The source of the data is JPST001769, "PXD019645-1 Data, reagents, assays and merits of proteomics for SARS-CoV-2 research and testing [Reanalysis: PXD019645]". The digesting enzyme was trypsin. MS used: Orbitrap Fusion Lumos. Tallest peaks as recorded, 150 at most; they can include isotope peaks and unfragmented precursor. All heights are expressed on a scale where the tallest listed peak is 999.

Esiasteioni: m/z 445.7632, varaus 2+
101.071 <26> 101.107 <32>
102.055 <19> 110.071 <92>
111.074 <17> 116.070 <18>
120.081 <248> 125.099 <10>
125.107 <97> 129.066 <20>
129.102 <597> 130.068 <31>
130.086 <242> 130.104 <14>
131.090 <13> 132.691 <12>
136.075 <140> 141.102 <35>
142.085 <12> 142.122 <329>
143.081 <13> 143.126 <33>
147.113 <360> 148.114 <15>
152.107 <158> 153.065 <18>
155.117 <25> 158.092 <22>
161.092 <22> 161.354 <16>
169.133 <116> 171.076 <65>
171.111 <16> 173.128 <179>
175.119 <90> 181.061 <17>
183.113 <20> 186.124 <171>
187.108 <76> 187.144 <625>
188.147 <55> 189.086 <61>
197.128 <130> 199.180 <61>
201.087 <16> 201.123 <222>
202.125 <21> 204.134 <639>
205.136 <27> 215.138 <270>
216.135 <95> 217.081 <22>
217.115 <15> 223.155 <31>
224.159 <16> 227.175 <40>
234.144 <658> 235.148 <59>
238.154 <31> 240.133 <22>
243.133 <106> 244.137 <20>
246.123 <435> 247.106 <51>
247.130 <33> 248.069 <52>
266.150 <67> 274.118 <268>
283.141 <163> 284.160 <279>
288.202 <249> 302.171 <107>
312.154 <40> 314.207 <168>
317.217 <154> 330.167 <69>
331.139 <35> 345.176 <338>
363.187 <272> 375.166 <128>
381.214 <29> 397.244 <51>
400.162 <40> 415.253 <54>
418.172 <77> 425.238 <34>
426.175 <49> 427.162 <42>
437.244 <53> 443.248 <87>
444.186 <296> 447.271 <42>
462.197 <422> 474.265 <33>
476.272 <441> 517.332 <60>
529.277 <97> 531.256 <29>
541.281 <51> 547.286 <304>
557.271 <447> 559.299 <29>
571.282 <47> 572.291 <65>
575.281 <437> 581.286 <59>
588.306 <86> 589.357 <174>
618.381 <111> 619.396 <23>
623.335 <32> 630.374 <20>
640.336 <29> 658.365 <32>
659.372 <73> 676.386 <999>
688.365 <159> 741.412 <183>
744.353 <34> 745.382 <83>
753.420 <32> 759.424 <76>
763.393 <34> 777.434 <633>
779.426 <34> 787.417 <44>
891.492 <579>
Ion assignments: y1 at 147.11, y2 at 234.14, y3 at 363.19, y4 at 476.27, y5 at 589.36, y6 at 676.39, y7 at 777.43, b2 at 215.14, b3 at 302.17, b4 at 415.25, y1-H2O at 129.10, y1-NH3 at 130.09, y2-H2O at 216.14, y2-NH3 at 217.12, y3-H2O at 345.18, y7-H2O at 759.42, b2-H2O at 197.13, b3-H2O at 284.16, b4-H2O at 397.24, a2 at 187.14, parent-NH3^2 at 437.24, int(LES-H2O) at 312.15, int(SLL) at 314.21, int(LES) at 330.17, int(SLLE) at 443.25, K immonium at 101.11, E immonium at 102.06, y1-H2O M+1 at 130.10, y1-NH3 M+1 at 131.09, y1 M+1 at 148.11, a2 M+1 at 188.15, y2 M+1 at 235.15
What it could be:
  LTSLLESK - secure
Theoretical neutral mass: 889.5120 Da; Share of listed intensity explained: 43%; Bond coverage: 7 of 7; Precursor neutral mass: 889.512 Da; Residues the ladder does not order: none